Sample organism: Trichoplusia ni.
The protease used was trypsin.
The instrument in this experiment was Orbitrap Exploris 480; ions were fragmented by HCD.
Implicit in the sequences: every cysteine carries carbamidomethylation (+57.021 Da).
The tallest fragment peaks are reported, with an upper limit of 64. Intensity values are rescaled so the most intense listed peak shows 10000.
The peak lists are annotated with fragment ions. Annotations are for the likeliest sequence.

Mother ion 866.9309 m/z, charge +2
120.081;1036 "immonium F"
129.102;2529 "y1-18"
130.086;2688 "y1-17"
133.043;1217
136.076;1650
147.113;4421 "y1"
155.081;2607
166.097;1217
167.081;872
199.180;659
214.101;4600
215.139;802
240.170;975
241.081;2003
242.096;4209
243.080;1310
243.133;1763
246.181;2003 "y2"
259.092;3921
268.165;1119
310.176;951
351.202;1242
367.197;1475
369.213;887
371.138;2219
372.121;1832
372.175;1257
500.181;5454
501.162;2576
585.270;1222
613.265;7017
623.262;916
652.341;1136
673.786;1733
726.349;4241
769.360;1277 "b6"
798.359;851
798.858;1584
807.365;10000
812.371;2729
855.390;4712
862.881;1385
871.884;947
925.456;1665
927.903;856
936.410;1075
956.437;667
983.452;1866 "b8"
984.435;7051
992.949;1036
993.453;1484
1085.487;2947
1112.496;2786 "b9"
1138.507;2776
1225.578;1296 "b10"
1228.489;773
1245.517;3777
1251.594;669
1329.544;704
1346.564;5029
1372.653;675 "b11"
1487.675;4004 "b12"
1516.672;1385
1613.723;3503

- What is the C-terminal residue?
  K, lysine.

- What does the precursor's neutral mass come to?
  It is 1731.847 Da, since (m/z − 1.00728) × 2 gives that value.

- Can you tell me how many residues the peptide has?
  The peptide is 14 residues long.

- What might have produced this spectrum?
  (ac)-ARQQQDVDELFDVK
Match confidence: confident

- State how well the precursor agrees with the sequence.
  Theory gives m/z 866.9287; the error is then +2.6 ppm.